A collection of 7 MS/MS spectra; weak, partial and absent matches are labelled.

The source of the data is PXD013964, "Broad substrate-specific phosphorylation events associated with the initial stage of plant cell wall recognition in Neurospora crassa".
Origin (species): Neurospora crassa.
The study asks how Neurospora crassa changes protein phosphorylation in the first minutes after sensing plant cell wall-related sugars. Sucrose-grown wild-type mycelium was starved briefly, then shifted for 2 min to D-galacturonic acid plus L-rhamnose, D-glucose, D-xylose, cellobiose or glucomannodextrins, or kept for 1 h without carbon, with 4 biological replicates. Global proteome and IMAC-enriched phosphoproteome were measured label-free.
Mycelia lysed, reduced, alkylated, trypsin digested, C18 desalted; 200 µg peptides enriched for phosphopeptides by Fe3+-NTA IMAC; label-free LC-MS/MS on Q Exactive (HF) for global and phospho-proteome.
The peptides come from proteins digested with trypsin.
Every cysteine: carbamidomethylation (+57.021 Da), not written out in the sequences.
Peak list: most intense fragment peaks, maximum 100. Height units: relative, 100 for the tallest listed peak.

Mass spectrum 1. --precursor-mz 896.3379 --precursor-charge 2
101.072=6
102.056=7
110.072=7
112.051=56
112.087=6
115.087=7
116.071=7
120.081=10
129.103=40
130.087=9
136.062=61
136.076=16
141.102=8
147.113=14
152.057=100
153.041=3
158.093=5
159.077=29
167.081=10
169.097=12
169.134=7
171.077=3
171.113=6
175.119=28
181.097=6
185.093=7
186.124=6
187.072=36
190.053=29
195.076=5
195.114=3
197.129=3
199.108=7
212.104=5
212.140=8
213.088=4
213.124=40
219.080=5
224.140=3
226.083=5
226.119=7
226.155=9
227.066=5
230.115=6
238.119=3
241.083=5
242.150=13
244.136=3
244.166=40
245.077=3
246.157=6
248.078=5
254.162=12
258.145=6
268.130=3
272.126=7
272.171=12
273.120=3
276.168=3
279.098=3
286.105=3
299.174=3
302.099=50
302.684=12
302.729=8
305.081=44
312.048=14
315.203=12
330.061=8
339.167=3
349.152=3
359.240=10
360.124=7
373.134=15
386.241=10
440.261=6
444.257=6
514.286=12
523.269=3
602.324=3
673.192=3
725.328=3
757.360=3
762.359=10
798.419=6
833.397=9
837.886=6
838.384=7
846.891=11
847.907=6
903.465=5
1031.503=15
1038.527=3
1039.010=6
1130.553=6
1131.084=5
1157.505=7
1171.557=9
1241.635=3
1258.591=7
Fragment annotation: 175.119 = y1, 246.157 = y2, 359.240 = y3, 602.324 = y5, 762.359 = y6, 833.397 = y7, 1031.503 = y9, 190.053 = b1, 305.081 = b2, 158.093 = y1-NH3, 1171.557 = y11-H3PO4, 1258.591 = y12-H3PO4, 241.083 = b2-CH4SO, 101.072 = imm Q, 112.087 = imm R-NH3
Peptide matches:
- [+42.0106]-M[+15.9949]DMSAS[+79.9663]PTACQDLAR	85%
- [+42.0106]-M[+15.9949]DMS[+79.9663]ASPTACQDLAR	10%

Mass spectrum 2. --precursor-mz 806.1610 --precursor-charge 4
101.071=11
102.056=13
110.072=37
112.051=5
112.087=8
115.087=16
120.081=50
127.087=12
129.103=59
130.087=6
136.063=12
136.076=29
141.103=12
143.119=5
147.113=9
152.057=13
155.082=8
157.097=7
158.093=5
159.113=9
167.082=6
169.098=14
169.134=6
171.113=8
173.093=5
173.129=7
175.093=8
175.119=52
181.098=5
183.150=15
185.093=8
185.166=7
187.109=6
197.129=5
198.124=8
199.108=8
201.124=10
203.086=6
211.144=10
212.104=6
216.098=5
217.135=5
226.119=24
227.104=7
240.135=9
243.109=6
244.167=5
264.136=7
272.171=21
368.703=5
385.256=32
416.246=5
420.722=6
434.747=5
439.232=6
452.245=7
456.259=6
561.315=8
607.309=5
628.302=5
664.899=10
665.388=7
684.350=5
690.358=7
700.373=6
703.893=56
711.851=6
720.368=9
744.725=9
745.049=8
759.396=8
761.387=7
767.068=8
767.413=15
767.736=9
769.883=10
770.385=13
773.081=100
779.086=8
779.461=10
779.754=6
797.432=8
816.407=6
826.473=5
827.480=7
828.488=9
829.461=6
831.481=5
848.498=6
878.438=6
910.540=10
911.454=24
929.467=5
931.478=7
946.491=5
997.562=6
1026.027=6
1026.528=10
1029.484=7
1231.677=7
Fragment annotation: 175.119 = y1, 385.256 = y3, 910.540 = y8, 997.562 = y9, 1231.677 = y11, 1026.027 = y20²⁺, 684.350 = y20³⁺, 759.396 = y22³⁺, 946.491 = b8, 158.093 = y1-NH3, 198.124 = b2-H2O, 199.108 = b2-NH3, 848.498 = b8-H3PO4, 929.467 = b8-NH3, 711.851 = b13-H2O²⁺, 101.071 = imm Q, 110.072 = imm H, 112.087 = imm R-NH3, 1026.528 = y20²⁺ isotope
Peptide matches:
- KSKS[+79.9663]PPLQPQPATSTSTSSPHSPTVIDPIR	45%
- KS[+79.9663]KSPPLQPQPATSTSTSSPHSPTVIDPIR	10%
- anything else	45%

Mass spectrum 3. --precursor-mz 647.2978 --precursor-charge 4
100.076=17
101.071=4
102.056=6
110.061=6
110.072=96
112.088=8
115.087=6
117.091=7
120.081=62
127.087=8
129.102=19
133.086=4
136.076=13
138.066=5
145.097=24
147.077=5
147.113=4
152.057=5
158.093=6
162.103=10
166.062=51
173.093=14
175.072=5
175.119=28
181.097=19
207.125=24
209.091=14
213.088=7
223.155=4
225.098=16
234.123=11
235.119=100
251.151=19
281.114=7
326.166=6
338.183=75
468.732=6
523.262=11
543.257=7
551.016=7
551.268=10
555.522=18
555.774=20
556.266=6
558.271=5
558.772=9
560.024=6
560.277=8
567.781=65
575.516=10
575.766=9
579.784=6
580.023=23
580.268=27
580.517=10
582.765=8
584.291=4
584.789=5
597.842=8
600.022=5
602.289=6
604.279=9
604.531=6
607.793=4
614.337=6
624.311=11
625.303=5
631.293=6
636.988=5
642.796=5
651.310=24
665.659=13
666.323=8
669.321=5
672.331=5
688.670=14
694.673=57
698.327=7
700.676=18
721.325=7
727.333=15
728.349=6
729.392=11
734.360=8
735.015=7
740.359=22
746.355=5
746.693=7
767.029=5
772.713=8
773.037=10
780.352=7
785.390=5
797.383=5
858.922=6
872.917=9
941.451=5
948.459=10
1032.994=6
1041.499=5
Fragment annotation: 175.119 = y1, 338.183 = y2, 651.310 = y5, 780.352 = y6, 468.732 = y7²⁺, 567.781 = y9²⁺, 669.321 = y16³⁺, 698.327 = y17³⁺, 727.333 = y18³⁺, 604.279 = y20⁴⁺, 173.093 = b2, 158.093 = y1-NH3, 558.772 = y9-H2O²⁺, 602.289 = y10-H3PO4²⁺, 1041.499 = y18-H3PO4²⁺, 556.266 = b11-H2O²⁺, 145.097 = a2, 642.796 = prec-H2O⁴⁺, 102.056 = imm E, 110.072 = imm H, 112.088 = imm R-NH3, 120.081 = imm F, 136.076 = imm Y, 604.531 = y20⁴⁺ isotope
Peptide matches:
- ATPHSSSSFNLRS[+79.9663]PTREPSEYR	65%
- ATPHS[+79.9663]SSSFNLRSPTREPSEYR	10%
- ATPHSS[+79.9663]SSFNLRSPTREPSEYR	10%
- ATPHSSS[+79.9663]SFNLRSPTREPSEYR	5%

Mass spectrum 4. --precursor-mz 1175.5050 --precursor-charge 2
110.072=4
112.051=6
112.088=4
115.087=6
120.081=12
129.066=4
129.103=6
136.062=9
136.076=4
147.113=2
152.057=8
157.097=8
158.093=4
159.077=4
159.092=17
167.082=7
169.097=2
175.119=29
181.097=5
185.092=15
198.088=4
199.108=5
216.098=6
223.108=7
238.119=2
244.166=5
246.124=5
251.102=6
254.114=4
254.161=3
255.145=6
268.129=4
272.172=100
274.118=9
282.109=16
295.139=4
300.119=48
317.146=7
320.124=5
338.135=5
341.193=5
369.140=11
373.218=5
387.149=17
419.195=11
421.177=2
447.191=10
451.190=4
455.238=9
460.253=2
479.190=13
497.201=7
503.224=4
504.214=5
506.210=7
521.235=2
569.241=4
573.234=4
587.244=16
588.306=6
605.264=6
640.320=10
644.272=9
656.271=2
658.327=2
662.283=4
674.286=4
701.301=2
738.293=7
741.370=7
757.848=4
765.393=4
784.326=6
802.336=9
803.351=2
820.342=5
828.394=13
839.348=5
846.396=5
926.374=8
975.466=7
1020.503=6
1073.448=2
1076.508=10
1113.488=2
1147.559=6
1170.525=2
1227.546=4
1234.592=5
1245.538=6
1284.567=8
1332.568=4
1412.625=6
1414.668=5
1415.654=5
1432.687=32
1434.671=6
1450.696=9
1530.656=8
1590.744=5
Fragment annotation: 175.119 = y1, 272.172 = y2, 738.293 = y6, 839.348 = y7, 926.374 = y8, 1073.448 = y9, 1245.538 = y11, 1332.568 = y12, 1530.656 = y14, 129.066 = b2, 216.098 = b3, 662.283 = b7, 820.342 = b9, 158.093 = y1-NH3, 254.161 = y2-H2O, 255.145 = y2-NH3, 341.193 = y3-H3PO4, 455.238 = y4-H3PO4, 640.320 = y6-H3PO4, 741.370 = y7-H3PO4, 828.394 = y8-H3PO4, 975.466 = y9-H3PO4, 1076.508 = y10-H3PO4, 1147.559 = y11-H3PO4, 1234.592 = y12-H3PO4, 1432.687 = y14-H3PO4, 1590.744 = y16-H3PO4, 198.088 = b3-H2O, 295.139 = b4-H2O, 497.201 = b6-H2O, 644.272 = b7-H2O, 701.301 = b8-H2O, 802.336 = b9-H2O, 157.097 = internal SP-CO, 159.077 = internal AS, 167.082 = internal SP-H2O, 181.097 = internal TP-H2O, 185.092 = internal SP, 199.108 = internal TP, 282.109 = internal PSD-H2O, 300.119 = internal PSD, 320.124 = internal DFG, 387.149 = internal SPSD, 447.191 = internal PSDF, 112.088 = imm R-NH3, 120.081 = imm F
Peptide matches:
- GASPSDFGTPTSATFSTGQNS[+79.9663]PR	99%

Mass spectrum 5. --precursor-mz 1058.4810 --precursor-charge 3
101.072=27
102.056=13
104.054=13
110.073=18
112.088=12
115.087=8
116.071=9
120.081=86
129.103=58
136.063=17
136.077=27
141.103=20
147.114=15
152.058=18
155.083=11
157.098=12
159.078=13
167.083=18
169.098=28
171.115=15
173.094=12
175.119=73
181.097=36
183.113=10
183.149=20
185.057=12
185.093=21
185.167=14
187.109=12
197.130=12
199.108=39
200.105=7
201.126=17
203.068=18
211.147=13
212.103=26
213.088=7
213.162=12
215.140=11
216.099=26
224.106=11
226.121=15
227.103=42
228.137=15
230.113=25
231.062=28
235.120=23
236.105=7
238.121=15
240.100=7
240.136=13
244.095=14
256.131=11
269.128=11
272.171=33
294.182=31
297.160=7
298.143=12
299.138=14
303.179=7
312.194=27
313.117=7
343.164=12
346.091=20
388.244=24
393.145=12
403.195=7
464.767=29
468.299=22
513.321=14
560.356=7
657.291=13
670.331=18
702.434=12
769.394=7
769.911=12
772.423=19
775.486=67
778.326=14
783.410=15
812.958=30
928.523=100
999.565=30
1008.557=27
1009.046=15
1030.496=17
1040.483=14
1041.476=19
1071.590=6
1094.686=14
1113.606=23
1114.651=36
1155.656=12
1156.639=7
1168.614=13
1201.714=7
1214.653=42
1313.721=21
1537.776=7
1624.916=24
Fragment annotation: 175.119 = y1, 560.356 = y5, 702.434 = y7, 928.523 = y9, 464.767 = y9²⁺, 999.565 = y10, 1113.606 = y11, 1214.653 = y12, 1313.721 = y13, 1624.916 = y16, 812.958 = y16²⁺, 231.062 = b2, 346.091 = b3, 272.171 = y5-NH3²⁺, 203.068 = a2, 212.103 = internal AAS-H2O, 216.099 = internal ASG, 230.113 = internal AAS, 294.182 = internal LPT-H2O, 298.143 = internal APE, 312.194 = internal LPT, 102.056 = imm E, 104.054 = imm M, 112.088 = imm R-NH3
Peptide matches:
- DDDSDS[+79.9663]MTSSSVELPTIVTNAPEAASGLKR	30%
- DDDSDSMTS[+79.9663]SSVELPTIVTNAPEAASGLKR	15%
- DDDS[+79.9663]DSMTSSSVELPTIVTNAPEAASGLKR	10%
- DDDSDSMT[+79.9663]SSSVELPTIVTNAPEAASGLKR	10%
- anything else	35%

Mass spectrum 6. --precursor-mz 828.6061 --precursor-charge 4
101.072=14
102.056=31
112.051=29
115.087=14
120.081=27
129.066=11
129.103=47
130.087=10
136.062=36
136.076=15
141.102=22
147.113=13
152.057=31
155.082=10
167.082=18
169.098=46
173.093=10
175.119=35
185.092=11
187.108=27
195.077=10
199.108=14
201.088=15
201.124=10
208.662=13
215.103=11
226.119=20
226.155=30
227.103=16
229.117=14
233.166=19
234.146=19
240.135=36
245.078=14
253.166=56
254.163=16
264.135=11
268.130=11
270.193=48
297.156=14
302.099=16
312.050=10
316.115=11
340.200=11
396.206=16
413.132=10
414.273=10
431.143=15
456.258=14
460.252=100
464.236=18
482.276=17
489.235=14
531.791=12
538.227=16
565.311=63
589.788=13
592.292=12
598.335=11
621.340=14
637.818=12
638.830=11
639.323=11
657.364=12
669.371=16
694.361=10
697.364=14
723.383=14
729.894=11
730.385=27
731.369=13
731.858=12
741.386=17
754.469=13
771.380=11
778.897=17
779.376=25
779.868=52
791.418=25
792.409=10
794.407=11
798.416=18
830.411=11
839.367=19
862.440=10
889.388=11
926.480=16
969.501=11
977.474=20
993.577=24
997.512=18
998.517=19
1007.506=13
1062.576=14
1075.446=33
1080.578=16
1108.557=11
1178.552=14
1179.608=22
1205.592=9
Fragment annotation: 175.119 = y1, 460.252 = y4, 839.367 = y7, 1178.552 = y10, 589.788 = y10²⁺, 639.323 = y11²⁺, 270.193 = b2, 482.276 = b4, 889.388 = b7, 1075.446 = b9, 538.227 = b9²⁺, 741.386 = y7-H3PO4, 1080.578 = y10-H3PO4, 253.166 = b2-NH3, 565.311 = b5-H3PO4, 396.206 = b7-H3PO4²⁺, 862.440 = b8-H3PO4, 977.474 = b9-H3PO4, 489.235 = b9-H3PO4²⁺, 1205.592 = b11-H3PO4, 302.099 = internal ADD, 316.115 = internal EAD, 340.200 = internal PKN, 431.143 = internal EADD, 102.056 = imm E
Peptide matches:
- IRPDT[+79.9663]PEADVEADDEADDVPKNPTT[+79.9663]PSTR	70%
- IRPDT[+79.9663]PEADVEADDEADDVPKNPT[+79.9663]TPSTR	20%

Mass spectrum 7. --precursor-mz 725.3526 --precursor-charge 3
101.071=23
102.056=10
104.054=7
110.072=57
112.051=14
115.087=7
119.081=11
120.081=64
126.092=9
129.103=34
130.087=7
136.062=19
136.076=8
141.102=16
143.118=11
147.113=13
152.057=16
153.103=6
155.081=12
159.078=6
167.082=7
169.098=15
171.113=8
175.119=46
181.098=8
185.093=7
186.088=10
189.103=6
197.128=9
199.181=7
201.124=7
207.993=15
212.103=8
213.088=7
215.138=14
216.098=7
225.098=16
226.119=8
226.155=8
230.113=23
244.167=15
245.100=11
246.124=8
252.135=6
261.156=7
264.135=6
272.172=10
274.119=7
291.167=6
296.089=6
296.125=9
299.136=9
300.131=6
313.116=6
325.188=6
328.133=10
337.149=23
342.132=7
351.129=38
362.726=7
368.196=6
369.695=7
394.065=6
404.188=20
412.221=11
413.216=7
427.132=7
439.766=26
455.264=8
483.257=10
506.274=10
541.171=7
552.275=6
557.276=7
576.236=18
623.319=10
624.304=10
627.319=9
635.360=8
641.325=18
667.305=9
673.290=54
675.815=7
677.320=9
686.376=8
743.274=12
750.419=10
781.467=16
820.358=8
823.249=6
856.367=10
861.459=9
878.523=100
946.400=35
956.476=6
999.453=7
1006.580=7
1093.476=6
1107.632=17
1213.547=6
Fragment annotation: 147.113 = y1, 244.167 = y2, 362.726 = y6²⁺, 781.467 = y7, 878.523 = y8, 439.766 = y8²⁺, 1006.580 = y9, 1107.632 = y10, 129.103 = y1-H2O, 130.087 = y1-NH3, 226.155 = y2-H2O, 313.116 = b3-H3PO4, 394.065 = b3-NH3, 743.274 = b8-H3PO4, 823.249 = b8-H2O, 856.367 = b9-H3PO4, 101.071 = a1, 216.098 = a2, 252.135 = internal PGP, 300.131 = internal GGGQ, 325.188 = internal PNL, 635.360 = internal PGPNLR, 104.054 = imm M
Peptide matches:
- QDS[+79.9663]MGGGQLITQPGPNLRPK	99%